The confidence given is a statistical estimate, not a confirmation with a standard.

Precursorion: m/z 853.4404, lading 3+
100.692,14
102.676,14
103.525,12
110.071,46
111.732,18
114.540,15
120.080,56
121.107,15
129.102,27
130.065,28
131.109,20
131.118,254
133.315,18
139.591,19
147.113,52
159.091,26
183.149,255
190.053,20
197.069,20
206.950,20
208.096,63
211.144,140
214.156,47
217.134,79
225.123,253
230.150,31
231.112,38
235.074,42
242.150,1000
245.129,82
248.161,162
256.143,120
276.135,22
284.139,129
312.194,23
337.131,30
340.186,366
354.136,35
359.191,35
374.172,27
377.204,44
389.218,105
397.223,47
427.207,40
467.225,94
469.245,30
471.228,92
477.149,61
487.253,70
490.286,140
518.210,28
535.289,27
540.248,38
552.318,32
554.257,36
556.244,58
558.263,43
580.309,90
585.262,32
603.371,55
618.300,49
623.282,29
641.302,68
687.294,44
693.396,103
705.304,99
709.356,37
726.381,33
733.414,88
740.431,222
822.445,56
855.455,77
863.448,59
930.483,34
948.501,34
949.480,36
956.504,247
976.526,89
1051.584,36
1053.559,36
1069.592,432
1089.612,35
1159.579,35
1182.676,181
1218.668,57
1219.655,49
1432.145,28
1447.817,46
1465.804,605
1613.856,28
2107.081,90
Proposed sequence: IQFPIEM(ox)SMPWILTDHILETK
Assignment confidence: tentative, 55%
Lower-ranked matches: IQFPIEMSM(ox)PWILTDHILETK (tentative, 40%)
Same sequence; the site is what is uncertain.
Neutral mass: 2557.299 Da
Annotation for the first candidate:
H immonium 110.071
F immonium 120.080
y1-H2O+ 129.102
y1+ 147.113
W immonium 159.091
internal PI-CO 183.149
internal PI 211.144
a2+ 214.156
internal FP-CO 217.134
b2-NH3+ 225.123
y2-H2O+ 230.150
internal M(ox)S 235.074
b2+ 242.150
internal FP 245.129
y2+ 248.161
internal PW-CO 256.143
internal QF 276.135
internal PW 284.139
internal PIE 340.186
y3-H2O+ 359.191
y3+ 377.204
b3+ 389.218
internal PWI 397.223
internal LTDH 467.225
b4-NH3+ 469.245
internal FPIE 487.253
y4+ 490.286
y9++ 535.289
y5+ 603.371
internal PWILTD 726.381
y12++ 733.414
y6+ 740.431
y7+ 855.455
y8+ 956.504
y9-H2O+ 1051.584
y9+ 1069.592
y10+ 1182.676
y12+ 1465.804

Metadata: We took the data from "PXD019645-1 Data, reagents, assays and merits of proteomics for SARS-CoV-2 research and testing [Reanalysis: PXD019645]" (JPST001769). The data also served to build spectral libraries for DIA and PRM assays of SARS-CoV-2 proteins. Cleaved with trypsin. Which instrument? Orbitrap Fusion Lumos.